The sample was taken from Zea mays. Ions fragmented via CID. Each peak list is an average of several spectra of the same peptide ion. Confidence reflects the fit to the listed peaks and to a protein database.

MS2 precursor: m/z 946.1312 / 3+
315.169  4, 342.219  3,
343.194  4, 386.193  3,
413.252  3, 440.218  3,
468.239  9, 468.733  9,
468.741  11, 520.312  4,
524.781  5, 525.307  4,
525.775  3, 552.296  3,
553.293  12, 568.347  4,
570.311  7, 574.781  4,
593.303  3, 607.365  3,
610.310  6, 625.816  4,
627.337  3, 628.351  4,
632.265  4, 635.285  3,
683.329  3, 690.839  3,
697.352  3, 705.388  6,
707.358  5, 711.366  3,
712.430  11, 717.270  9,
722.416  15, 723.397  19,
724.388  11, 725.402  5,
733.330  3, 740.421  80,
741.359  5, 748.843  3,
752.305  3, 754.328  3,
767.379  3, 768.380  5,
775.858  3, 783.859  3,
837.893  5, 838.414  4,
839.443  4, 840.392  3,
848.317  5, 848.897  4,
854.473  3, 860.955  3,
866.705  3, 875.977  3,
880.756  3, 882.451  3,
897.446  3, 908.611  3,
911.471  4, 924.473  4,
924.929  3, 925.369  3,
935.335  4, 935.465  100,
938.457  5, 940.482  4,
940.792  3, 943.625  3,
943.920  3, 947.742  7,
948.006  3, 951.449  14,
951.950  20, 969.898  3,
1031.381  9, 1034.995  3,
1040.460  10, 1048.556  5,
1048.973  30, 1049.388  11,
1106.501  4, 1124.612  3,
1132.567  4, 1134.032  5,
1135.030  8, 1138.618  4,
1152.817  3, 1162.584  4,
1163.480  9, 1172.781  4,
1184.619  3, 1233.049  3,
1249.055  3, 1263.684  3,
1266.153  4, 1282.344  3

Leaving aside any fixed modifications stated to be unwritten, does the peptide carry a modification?
Yes, carbamidomethylation on C10 and carbamidomethylation on C22.

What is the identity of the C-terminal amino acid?
Arginine (R).

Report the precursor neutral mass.
First m/z − 1.00728, then × 3: 2835.372 Da.

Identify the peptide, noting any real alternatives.
GALTNLGIPC[Carbamidomethyl]SVSADMSNLPAC[Carbamidomethyl]SFVVR
Confidence: confident
Could also be: none close

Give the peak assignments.
935.47 is y8 | 740.42 is b8 | 1048.97 is y19²⁺ | 723.40 is b8-NH3 | 722.42 is b8-H2O | 553.29 is b6-NH3 | 712.43 is a8 | 724.39 is b8-NH3 13C | 1040.46 is y19-NH3²⁺ | 468.24 is y8²⁺ | 468.73 is y8²⁺ 13C | 570.31 is b6 | 610.31 is b7-NH3 | 1134.03 is y21²⁺ | 1048.56 is y9 | 725.40 is b8-NH3 13C2 | 524.78 is y9²⁺ | 343.19 is b4 | 838.41 is y7 | 520.31 is y4 | 1162.58 is y10 | 607.37 is y5 | 690.84 is y12²⁺ | 783.86 is y14²⁺ | 386.19 is internal TNLG | 440.22 is b5-NH3 | 767.38 is y6 | 627.34 is b7 | 552.30 is b6-H2O